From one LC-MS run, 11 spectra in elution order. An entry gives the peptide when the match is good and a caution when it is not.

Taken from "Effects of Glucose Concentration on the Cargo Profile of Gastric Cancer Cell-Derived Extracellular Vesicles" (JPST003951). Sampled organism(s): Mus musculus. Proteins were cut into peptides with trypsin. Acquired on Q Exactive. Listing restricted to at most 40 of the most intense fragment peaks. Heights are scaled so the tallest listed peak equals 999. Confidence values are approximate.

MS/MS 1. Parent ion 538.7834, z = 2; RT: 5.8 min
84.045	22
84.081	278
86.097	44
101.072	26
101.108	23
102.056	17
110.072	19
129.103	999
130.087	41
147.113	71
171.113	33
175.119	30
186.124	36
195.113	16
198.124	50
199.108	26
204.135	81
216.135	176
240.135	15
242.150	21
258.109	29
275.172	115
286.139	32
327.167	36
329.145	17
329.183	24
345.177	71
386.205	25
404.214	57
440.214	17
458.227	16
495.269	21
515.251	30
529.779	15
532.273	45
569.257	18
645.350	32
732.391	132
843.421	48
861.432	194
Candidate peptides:
  SKESLQEAGK, probability 0.99
Assigned peaks: imm E-H2O at 84.045, imm K-NH3 at 84.081, imm L/I at 86.097, imm Q at 101.072, imm K at 101.108, imm E at 102.056, y1-H2O at 129.103, y1-NH3 at 130.087, y1 at 147.113, y2-H2O at 186.124, b2-H2O at 198.124, b2-NH3 at 199.108, y2 at 204.135, b2 at 216.135, int(LQ) at 242.150, int(QE) at 258.109, y3 at 275.172, b3-H2O at 327.167, int(QEA) at 329.145, int(SLQ) at 329.183, b3 at 345.177, y4-H2O at 386.205, y4 at 404.214, int(ESLQ) at 458.227, y9^2+ at 495.269, y5-NH3 at 515.251, p-H2O^2+ at 529.779, y5 at 532.273, y7 at 732.391, y8-H2O at 843.421, y8 at 861.432

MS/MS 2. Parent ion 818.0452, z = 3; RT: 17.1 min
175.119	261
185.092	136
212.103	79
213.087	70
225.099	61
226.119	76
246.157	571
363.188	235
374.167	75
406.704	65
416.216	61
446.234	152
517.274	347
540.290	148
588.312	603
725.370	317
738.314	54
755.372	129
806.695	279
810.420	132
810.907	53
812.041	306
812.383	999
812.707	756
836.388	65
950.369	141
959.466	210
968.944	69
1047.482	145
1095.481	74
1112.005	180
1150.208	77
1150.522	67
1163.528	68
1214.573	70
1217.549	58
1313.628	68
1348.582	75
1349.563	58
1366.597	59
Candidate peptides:
  QTEGTYRPSSEEQFSHAAAEAR, probability 0.99
Assigned peaks: y1 at 175.119, int(PS) at 185.092, b2-H2O at 212.103, b2-NH3 at 213.087, int(SH) at 225.099, y2 at 246.157, y7^2+ at 363.188, y8^2+ at 406.704, y4 at 446.234, y5 at 517.274, y6 at 588.312, y7 at 725.370, b13-H2O^2+ at 738.314, p-H2O^3+ at 812.041, b7 at 836.388, y9 at 959.466, y19^2+ at 1047.482, b20-NH3^2+ at 1095.481, y20^2+ at 1112.005, b12-NH3 at 1348.582

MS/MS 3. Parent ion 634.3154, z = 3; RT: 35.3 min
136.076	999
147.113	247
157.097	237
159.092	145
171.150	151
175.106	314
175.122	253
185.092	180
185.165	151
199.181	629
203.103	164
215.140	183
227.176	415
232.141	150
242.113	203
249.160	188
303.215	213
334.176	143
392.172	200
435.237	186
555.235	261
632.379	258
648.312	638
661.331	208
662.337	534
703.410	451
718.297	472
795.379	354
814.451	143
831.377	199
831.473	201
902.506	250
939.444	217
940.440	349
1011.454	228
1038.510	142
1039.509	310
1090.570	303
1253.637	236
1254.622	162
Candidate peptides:
  TTGM(ox)GAIYGMAQATIDRK, probability 0.99
Assigned peaks: imm Y at 136.076, y1 at 147.113, a2 at 175.106, b2-H2O at 185.092, b2 at 203.103, int(TI) at 215.140, b3-H2O at 242.113, y2 at 303.215, int(IYG) at 334.176, y5 at 632.379, b7 at 648.312, y6 at 703.410, y7-NH3 at 814.451, y7 at 831.473, y8 at 902.506, y10 at 1090.570, y11 at 1253.637

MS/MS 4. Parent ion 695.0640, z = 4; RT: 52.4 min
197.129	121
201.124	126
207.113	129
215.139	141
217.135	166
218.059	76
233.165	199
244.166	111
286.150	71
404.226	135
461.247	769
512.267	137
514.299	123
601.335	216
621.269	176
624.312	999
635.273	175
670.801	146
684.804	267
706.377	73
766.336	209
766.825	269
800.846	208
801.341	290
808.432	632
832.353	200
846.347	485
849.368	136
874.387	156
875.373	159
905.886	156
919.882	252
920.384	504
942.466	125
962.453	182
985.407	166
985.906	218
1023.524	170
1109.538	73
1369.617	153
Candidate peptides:
  GC(cam)GYGC(cam)QLHHVVYC(cam)FMIAYGTQR, probability 0.90
Assigned peaks: b2 at 218.059, y2-NH3 at 286.150, y3 at 404.226, y4 at 461.247, y5 at 624.312, b11^2+ at 635.273, b12^2+ at 684.804, b13^2+ at 766.336, y7 at 808.432, b14^2+ at 846.347, b15^2+ at 919.882, b15^2+ 13C at 920.384, b16^2+ at 985.407, b16^2+ 13C at 985.906

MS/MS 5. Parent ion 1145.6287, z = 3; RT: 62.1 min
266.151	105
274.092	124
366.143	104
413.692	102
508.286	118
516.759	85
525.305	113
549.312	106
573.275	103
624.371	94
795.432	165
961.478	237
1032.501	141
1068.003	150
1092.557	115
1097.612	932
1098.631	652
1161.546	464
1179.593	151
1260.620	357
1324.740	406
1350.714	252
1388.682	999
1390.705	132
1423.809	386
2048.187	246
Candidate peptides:
  RETWTTSVAEVQPSVLQVVNLPLVERPVC(cam)K, probability 0.90
Assigned peaks: b9^2+ at 516.759, int(PSVLQ) at 525.305, y9^2+ at 549.312, b4 at 573.275, int(PSVLQV) at 624.371, b8 at 961.478, b9 at 1032.501, y9 at 1097.612, b10 at 1161.546, b11 at 1260.620, y11 at 1324.740, b12 at 1388.682, y12 at 1423.809

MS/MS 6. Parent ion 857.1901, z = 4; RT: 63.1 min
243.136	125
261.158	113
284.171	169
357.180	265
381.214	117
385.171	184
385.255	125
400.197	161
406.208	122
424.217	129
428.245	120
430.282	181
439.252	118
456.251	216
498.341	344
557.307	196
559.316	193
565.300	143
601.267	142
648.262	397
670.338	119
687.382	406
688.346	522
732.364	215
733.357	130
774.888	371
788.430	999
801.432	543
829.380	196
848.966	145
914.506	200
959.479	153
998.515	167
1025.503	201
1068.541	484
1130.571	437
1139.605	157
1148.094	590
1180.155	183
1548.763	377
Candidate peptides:
  VNWPGTEFSLPTTGVLYKEDNYIIMTTAHK, probability 0.90
Assigned peaks: y2 at 284.171, int(PGTE) at 385.171, b3 at 400.197, y4 at 456.251, y5 at 557.307, y6-H2O at 670.338, y6 at 688.346, y7 at 801.432, y8 at 914.506, y17^2+ at 998.515, y20^2+ at 1148.094

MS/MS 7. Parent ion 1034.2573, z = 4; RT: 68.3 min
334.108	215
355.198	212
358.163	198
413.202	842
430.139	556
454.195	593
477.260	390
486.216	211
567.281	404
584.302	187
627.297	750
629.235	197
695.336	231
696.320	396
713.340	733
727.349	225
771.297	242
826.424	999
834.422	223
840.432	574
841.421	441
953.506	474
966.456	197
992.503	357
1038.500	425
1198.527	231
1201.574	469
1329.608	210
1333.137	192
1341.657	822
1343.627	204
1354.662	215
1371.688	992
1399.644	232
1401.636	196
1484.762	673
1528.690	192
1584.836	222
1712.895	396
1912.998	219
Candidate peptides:
  QVQDLELPSVEVDPC(cam)GDAQAAAEGAVLGLYEYDDLKQK, probability 0.60
Assigned peaks: int(PSVE) at 413.202, int(DPC(cam)G) at 430.139, b4-NH3 at 454.195, int(QDLE) at 486.216, b5-NH3 at 567.281, b5 at 584.302, int(PSVEVD) at 627.297, int(PC(cam)GDAQ) at 629.235, b6-H2O at 695.336, b6-NH3 at 696.320, b6 at 713.340, b7 at 826.424, b9-H2O at 992.503, y8 at 1038.500, y9 at 1201.574, y25-NH3^2+ at 1333.137, y25^2+ at 1341.657, y11-NH3 at 1354.662, y11 at 1371.688, y12 at 1484.762

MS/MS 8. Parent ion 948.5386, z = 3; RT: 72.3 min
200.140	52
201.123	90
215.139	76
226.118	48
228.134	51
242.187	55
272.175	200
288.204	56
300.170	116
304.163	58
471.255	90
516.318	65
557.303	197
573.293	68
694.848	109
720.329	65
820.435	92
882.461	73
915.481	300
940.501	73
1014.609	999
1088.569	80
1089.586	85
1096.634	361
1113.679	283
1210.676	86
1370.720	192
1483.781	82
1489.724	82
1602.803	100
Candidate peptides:
  (ac)-ASTVRPSFSLGNETLKVPLALFALNR, probability 0.90
Assigned peaks: int(LN-CO) at 200.140, int(TV) at 201.123, int(TL) at 215.139, int(LN) at 228.134, int(LK) at 242.187, b5 at 557.303, b11^2+ at 573.293, b13^2+ at 694.848, b17^2+ at 915.481, y9 at 1014.609, b10 at 1088.569, y10-NH3 at 1096.634, y10 at 1113.679, b14 at 1489.724, b15 at 1602.803

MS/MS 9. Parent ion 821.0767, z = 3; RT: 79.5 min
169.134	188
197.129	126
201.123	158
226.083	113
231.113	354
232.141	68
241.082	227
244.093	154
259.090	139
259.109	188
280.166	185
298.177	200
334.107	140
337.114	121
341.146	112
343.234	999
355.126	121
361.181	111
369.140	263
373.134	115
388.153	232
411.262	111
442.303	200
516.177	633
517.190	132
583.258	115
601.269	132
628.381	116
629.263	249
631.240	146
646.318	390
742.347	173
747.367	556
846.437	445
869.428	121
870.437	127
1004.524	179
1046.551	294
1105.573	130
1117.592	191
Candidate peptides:
  (pyro)-QFEENPSIISDLTGTSMWVPVK, probability 0.90
Assigned peaks: a2 at 231.113, b2 at 259.109, int(PSI-H2O) at 280.166, int(PSI) at 298.177, int(ENP) at 341.146, y3 at 343.234, int(EEN-H2O) at 355.126, int(EEN) at 373.134, b3 at 388.153, int(PSII) at 411.262, y4 at 442.303, b4 at 517.190, y5 at 628.381, b5 at 631.240, y9 at 1004.524, y10 at 1105.573

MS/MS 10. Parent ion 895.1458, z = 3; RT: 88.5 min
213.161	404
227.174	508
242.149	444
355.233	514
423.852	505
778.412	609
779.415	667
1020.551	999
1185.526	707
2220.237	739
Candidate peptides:
  LIQLYAVC(cam)TLEDPIYIITELM(ox)R, probability 0.60
Assigned peaks: b2 at 227.174, b3 at 355.233, y6 at 778.412

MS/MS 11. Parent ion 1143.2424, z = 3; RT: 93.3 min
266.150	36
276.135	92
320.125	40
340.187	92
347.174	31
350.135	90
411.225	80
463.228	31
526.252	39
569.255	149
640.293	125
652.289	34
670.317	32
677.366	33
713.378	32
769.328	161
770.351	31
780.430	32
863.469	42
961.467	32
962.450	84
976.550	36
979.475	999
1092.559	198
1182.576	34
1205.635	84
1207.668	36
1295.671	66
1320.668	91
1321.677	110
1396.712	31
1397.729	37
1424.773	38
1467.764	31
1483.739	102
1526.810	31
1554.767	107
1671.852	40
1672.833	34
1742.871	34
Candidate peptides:
  GFDPVSTVLHELTFQAMAYDLLPIENDTYK, probability 0.99
Assigned peaks: int(FQ) at 276.135, b3 at 320.125, int(PIE) at 340.187, int(FQA) at 347.174, int(AYD) at 350.135, y3 at 411.225, y4 at 526.252, int(PIEND) at 569.255, y5 at 640.293, y6 at 769.328, y8-H2O at 961.467, y8-NH3 at 962.450, y8 at 979.475, y9 at 1092.559, b11 at 1182.576, y10 at 1205.635, b12 at 1295.671, y11 at 1320.668, b24-NH3^2+ at 1321.677, b13 at 1396.712, y12 at 1483.739, y13 at 1554.767, b15 at 1671.852, b16 at 1742.871